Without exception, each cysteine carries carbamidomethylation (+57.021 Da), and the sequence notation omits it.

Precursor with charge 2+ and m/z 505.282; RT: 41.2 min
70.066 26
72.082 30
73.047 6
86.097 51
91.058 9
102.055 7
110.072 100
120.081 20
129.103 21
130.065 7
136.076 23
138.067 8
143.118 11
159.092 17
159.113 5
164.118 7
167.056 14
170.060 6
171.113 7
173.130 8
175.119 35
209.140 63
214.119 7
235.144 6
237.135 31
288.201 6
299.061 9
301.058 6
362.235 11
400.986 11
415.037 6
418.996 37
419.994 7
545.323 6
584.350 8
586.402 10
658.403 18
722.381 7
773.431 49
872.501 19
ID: HVDLAWIR, probability 0.99
PTMs: none
Chemical formula: C47H72N14O11
Share of listed intensity explained: 58%
Backbone bonds with an ion: 6 of 7
Protein match: Oxidoreductase (FRAAL0915, Q0RS84)
Location: 143-150
Order not fixed by the main ion series: A5-W6
Fragment assignments: 175.119 -> y1, 288.201 -> y2, 545.323 -> y4, 658.403 -> y5, 773.431 -> y6, 872.501 -> y7, 237.135 -> b2, 209.140 -> a2, 72.082 -> V immonium, 86.097 -> L/I immonium, 110.072 -> H immonium, 159.092 -> W immonium

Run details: The sample was prepared from Frankia alni ACN14a. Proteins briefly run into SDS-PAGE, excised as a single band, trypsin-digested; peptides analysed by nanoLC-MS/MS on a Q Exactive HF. Proteolysis: trypsin.